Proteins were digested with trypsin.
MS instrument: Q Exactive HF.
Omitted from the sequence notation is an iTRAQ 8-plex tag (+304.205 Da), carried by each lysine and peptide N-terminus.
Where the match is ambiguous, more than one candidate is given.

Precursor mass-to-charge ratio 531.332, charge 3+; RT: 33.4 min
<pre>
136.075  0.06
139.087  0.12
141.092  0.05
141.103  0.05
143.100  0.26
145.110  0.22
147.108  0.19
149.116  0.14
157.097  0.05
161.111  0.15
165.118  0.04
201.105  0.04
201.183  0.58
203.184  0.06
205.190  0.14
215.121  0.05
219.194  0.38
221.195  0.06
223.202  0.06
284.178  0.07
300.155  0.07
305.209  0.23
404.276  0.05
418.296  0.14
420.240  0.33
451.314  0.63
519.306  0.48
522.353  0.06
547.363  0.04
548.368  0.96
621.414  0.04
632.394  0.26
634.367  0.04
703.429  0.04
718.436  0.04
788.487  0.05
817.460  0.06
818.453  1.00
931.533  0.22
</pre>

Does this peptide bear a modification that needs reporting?
No reportable modification.

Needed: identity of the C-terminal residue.
Lysine, K.

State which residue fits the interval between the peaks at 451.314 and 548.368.
Gap 97.054: proline (P), residue mass 97.053.

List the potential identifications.
DVLADLIPK
Match confidence: 0.99

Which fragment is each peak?
ion	m/z
y(1)	451.314
y(2)	548.368
b(1)	420.240
b(2)	519.306
b(3)	632.394
b(4)	703.429
b(5)	818.453
b(6)	931.533
LAD internal	300.155
cleaved tag	305.209